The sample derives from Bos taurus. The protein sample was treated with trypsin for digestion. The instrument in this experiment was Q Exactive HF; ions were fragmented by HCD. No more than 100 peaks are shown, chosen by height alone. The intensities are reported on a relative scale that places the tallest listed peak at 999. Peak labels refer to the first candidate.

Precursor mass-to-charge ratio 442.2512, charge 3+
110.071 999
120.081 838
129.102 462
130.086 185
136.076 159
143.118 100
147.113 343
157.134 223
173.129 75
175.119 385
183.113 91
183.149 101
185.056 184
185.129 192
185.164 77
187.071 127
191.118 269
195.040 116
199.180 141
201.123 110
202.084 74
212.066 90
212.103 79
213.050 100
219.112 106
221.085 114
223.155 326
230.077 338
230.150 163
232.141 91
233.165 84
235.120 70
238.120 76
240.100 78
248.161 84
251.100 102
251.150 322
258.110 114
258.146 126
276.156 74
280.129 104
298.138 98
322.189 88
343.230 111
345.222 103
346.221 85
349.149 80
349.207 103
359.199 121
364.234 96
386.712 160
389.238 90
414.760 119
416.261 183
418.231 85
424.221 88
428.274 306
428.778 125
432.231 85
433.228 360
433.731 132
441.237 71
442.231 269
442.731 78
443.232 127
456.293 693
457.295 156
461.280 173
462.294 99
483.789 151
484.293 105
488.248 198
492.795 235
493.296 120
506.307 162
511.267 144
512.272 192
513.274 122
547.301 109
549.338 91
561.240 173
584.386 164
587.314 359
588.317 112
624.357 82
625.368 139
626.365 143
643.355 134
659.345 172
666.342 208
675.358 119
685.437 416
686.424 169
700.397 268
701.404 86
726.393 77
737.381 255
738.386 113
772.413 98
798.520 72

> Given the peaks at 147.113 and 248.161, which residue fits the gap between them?
gap=101.048; residue=threonine (T); residue mass=101.048

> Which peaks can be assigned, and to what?
  147.113 y1 +K
  248.161 y2 +T
  349.207 y3 +T
  462.294 y4 +I
  251.150 b2 +HL
  364.234 b3 +L
  726.393 b6 +FQS
  432.231 b7²⁺ +H
  129.102 y1-H2O
  130.086 y1-NH3
  230.150 y2-H2O
  346.221 b3-H2O
  223.155 a2
  110.071 imm(H)
  120.081 imm(F)

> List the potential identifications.
HLLFQSHITTK (firm, 99%)

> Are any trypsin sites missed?
No site was missed.

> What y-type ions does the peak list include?
y1, y2, y3 and y4.